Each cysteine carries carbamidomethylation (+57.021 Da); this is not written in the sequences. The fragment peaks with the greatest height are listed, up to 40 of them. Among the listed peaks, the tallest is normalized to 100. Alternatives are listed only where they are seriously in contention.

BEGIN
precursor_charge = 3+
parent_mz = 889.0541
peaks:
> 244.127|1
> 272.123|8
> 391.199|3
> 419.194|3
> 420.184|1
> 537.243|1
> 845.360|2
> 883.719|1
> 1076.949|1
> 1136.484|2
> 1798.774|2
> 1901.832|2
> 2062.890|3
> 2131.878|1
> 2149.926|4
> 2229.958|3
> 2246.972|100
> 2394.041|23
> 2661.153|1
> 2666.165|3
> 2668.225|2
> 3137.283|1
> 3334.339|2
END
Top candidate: GDVFPSYTCTCLKGYAGNHCETK [highly likely]
Mods: only the fixed ones | Chemical formula: C113H169N31O38S3 | Precursor error: -0.1 ppm | Share of listed intensity explained: 89% | Backbone bonds with an ion: 7 of 22 | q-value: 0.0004 | Species: Homo sapiens | Residues whose order the peaks leave open: G1-V3, Y7-T8, C9-K13, G14-A16, G17-K23
Assigned peaks: 845.360 (y7), 1136.484 (y10), 1798.774 (y15), 2062.890 (y17), 2149.926 (y18), 2246.972 (y19), 2394.041 (y20), 272.123 (b3), 419.194 (b4), 2229.958 (y19-NH3), 391.199 (a4)

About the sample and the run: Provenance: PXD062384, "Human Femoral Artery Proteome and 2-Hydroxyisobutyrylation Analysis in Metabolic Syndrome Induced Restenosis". The origin of the sample is Homo sapiens. Digest: trypsin. Run on timsTOF Pro. Fragment peaks have been charge-reduced to 1+ wherever their charge could be determined.